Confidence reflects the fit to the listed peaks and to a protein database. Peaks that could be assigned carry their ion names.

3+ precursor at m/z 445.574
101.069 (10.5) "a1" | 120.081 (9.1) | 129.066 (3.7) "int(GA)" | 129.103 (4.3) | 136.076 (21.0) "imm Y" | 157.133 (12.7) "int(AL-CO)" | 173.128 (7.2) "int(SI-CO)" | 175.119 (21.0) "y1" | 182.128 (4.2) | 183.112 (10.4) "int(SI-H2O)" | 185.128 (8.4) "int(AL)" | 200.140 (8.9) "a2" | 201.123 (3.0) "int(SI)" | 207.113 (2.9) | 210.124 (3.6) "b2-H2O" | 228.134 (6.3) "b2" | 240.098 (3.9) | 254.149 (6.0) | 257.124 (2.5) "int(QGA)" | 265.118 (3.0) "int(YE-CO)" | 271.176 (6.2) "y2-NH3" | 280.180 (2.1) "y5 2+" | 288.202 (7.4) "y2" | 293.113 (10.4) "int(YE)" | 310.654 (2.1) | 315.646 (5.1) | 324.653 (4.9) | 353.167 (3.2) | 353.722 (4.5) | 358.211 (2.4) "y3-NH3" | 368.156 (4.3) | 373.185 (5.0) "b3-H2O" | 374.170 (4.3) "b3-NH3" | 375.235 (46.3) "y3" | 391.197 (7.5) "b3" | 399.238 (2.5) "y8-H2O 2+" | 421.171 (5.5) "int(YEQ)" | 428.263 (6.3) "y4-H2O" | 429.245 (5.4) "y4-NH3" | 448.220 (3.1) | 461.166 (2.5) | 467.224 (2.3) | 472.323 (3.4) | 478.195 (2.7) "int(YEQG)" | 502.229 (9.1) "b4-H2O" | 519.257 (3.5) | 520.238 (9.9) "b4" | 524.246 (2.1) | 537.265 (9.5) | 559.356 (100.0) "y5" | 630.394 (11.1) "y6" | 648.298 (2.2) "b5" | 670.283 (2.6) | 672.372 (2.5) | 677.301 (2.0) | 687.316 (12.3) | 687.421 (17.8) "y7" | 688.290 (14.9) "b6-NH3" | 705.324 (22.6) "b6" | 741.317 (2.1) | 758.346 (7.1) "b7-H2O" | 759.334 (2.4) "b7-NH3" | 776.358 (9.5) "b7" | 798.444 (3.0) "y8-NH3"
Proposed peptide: QVYEQGALASIR (prob. 99%)
Mods: none; Molecular formula: C58H95N17O19; Theoretical neutral mass: 1333.6990 Da; Intensity explained: 81%; Backbone bonds with an ion: 9 of 11; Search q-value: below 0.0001; Neutral mass: 1333.700 Da; Residues the ladder does not order: Q1-V2, L8-A9

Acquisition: The sample was obtained from Sordaria macrospora. Recorded for this sample: strain: R19027 (wild type); genotype: wild type; genome: PRJNA391581; material: mycelium; time: 7 days; medium: BMM liquid medium; method: trypsin digestion, pH 8. Protease used: trypsin.